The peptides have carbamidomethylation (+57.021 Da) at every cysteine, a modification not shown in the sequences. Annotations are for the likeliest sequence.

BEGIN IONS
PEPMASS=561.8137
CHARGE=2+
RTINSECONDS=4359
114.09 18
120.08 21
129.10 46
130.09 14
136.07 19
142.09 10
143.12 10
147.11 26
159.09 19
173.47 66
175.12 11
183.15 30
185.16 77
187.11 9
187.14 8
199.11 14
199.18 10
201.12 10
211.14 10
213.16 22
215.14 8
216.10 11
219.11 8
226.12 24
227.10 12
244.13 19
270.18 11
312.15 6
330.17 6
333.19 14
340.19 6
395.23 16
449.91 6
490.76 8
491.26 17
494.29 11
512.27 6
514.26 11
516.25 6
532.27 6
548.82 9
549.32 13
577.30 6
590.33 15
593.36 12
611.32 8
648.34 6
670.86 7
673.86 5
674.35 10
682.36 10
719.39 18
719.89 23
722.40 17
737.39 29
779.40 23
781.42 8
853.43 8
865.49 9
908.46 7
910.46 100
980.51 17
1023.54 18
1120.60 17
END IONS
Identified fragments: imm F (120.08); y1-H2O (129.10); y1-NH3 (130.09); y1 (147.11); a2 (185.16); b2 (213.16); b3 (270.18); y3 (395.23); y4 (494.29); y5 (593.36); b6-H2O (611.32); y6 (722.40); y7 (853.43); y8 (910.46); y9 (1023.54)
Peptide: VLGMEVVTFK
Match confidence: 0.99
Could also be: none found
Modified residues: none
Molecular formula: C52H87N11O14S
Share of listed intensity explained: 39%
Cleavages seen: 8 of 9
Order taken from the database: T8-F9
Apparently also in the isolation window: GAPLPEPLEVAHDLAR [z=3] - y1 (175.12); b3 (226.12); y6 (682.36); y7 (781.42); y10 (1120.60)

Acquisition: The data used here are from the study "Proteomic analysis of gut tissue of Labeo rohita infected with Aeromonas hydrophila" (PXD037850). The biological material was derived from Labeo rohita. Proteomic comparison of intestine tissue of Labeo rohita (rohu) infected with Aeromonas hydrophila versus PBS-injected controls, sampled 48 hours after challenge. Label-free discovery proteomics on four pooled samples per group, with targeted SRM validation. Sample details: material: intestine tissue; treatment: vehicle (PBS injection); time: 48 hours post infection. The protease used was trypsin. The peptide ions were fragmented by HCD; the mass spectrometer was Orbitrap Fusion.